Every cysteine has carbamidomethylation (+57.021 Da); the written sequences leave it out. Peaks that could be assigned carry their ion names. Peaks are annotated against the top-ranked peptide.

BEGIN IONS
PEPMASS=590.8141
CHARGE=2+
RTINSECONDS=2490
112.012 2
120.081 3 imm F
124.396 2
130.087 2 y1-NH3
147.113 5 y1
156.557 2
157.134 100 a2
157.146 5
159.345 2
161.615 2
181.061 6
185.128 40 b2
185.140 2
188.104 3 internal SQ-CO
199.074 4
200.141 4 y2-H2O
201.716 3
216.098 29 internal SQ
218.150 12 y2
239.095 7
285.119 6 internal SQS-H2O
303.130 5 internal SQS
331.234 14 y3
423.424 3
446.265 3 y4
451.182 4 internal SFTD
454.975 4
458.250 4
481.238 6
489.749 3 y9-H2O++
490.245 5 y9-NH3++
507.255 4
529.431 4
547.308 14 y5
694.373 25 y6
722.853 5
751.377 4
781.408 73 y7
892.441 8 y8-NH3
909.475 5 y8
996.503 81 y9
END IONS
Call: AISQSFTDIAK
Confidence in the match: near certain, 99%
Lower-ranked matches: nothing close
Elemental formula: C52H85N13O18
Share of listed intensity explained: 86%
Bond coverage: 9 of 10
Source protein: Phospholipid phosphatase 3 (PLPP3, O14495)
Organism: Homo sapiens
Precursor neutral mass: 1179.614 Da
Residues the ladder does not order: A1-I2

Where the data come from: Species sampled: Homo sapiens. The fragments were produced by HCD.